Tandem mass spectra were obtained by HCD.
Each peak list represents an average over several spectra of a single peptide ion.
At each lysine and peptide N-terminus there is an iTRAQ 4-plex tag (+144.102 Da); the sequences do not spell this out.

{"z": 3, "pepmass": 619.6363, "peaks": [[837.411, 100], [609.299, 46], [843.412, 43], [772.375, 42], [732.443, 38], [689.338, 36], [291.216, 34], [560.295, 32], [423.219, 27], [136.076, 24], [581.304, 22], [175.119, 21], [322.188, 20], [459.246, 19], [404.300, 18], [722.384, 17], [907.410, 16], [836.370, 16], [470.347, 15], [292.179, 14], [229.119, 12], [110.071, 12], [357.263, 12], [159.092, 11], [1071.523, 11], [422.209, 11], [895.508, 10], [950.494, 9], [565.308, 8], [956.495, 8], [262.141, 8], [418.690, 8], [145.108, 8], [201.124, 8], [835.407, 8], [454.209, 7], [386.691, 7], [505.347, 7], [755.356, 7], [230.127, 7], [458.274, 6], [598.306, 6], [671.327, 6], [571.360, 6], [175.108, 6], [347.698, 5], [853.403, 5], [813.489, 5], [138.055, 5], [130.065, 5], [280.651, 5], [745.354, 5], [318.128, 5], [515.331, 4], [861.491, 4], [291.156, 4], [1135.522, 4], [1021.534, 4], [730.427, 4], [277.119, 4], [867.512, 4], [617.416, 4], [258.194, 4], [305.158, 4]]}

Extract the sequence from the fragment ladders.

Neutral mass 1855.887 Da (precursor m/z 619.6363, 3+).

y ions in order from the C-terminus, measured from water plus a proton (19.018):
y1 175.119: +156.101 = R
y2 322.188: +147.069 = F
y3 459.246: +137.058 = H
y4 560.295: +101.049 = T
y5 689.338: +129.043 = E
y6 836.370: +147.032 = M(+15.99)
y7 907.410: +71.040 = A
y9 1135.522: +228.112 = perhaps D + L/I, or E + V, or M + P (order unknown)
Difference between MH+ and the last y ion: 721.37 = residues not identified by this step

b ladder (N-terminus first), start = proton (1.007):
b1 292.179: +291.172 = F with the terminal +144.10
b2 423.219: +131.040 = M
b3 609.299: +186.080 = W
b4 722.384: +113.085 = L/I
b5 837.411: +115.027 = D
b6 950.494: +113.083 = L/I
b7 1021.534: +71.040 = A

FMWIDIAM[Oxidation]ETHFR is the matched peptide, and its calculated mass is 1855.887 Da. Note that the steps do not separate L from I.

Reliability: firm, 99%
Fragment assignments:
y1 175.12
y2 322.19
y3 459.25
y3(2+) 230.13
y4 560.30
y4(2+) 280.65
y5 689.34
y6 836.37
y6(2+) 418.69
y7 907.41
y7(2+) 454.21
y9 1135.52
b1 292.18
b2 423.22
b3 609.30
b4 722.38
b5 837.41
b6 950.49
b7 1021.53
y2-NH3 305.16
y5-H2O 671.33
y6-CH4SO 772.38
y6-CH4SO(2+) 386.69
y7-CH4SO 843.41
y7-CH4SO(2+) 422.21
y8-CH4SO 956.50
y9-CH4SO 1071.52
a3 581.30
parent-CH4SO(3+) 598.31
ID-CO internal 201.12
ID internal 229.12
MW internal 318.13
imm. H 110.07
imm. W 159.09
cleaved tag 145.11